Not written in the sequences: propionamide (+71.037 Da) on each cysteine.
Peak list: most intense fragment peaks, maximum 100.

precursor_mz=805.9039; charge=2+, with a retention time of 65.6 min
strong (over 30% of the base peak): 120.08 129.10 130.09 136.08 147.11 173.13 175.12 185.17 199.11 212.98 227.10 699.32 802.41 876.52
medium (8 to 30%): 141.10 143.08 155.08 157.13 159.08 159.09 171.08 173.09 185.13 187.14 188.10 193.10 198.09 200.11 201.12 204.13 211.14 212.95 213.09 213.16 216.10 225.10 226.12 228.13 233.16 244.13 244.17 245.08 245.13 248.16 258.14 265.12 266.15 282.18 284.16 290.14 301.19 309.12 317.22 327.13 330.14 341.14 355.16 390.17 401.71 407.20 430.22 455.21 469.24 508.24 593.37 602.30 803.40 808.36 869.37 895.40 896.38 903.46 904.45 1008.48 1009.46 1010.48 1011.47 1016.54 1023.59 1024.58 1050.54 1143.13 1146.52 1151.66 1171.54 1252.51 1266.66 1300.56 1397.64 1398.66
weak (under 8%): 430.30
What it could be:
1) NTEDGAFPSVYIGLK, 0.99
Error: -3.4 ppm | Explained intensity: 34% | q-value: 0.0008 | Protein match: Tripartite motif containing 16 (TRIM16, A0AAA9SRA4) | Precursor neutral mass: 1609.793 Da | Order taken from the database: N1-T2, G5-A6, P8-V10, G13-L14
Fragment ions:
* 147.11 = y1
* 317.22 = y3
* 430.30 = y4
* 593.37 = y5
* 876.52 = y8
* 1023.59 = y9
* 1151.66 = y11
* 1266.66 = y12
* 216.10 = b2
* 129.10 = y1-H2O
* 130.09 = y1-NH3
* 198.09 = b2-H2O
* 327.13 = b3-H2O
* 188.10 = a2
* 266.15 = internal PSV-H2O
* 284.16 = internal PSV
* 120.08 = imm. F
* 136.08 = imm. Y
Probably co-isolated: VLPEYLSNWTMEK, charge 2, m/z 805.40; its peaks: b2 213.16, y3 407.20, y4 508.24, y6 808.36, y7 895.40, y8 1008.48, y9 1171.54, y11 1397.64

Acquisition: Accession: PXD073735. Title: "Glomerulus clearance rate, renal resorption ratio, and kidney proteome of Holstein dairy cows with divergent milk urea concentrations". Sample source (organism): Bos taurus. Sample conditions: strain: German Holstein; material: kidney cortex and medulla; medium: total mixed ration, 15% crude protein. The digestion used trypsin. Mass spectrometer used: Q Exactive HF.